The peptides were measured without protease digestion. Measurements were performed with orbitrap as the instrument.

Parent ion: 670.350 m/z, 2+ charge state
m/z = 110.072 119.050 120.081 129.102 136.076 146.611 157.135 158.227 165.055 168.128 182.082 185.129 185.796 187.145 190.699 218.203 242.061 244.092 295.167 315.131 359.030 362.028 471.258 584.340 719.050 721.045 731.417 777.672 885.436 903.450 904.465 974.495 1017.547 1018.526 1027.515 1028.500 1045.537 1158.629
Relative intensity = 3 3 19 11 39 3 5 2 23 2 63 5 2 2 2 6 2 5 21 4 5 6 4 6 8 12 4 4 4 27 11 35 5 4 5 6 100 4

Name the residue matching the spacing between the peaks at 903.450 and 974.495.
The match is alanine (A): gap 71.045, residue mass 71.037.

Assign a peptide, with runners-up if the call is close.
KLNDLFGDAALY - confident

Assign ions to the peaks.
1045.537 (b10) | 182.082 (y1) | 136.076 (immonium Y) | 974.495 (b9) | 903.450 (b8) | 295.167 (y2) | 120.081 (immonium F) | 1028.500 (b10-NH3) | 584.340 (b5) | 1027.515 (b10-H2O) | 244.092 (internal-GDA) | 185.129 (internal-AL) | 1017.547 (a10) | 157.135 (internal-AL-CO) | 1158.629 (b11) | 885.436 (b8-H2O) | 315.131 (internal-GDAA) | 471.258 (b4) | 731.417 (b6)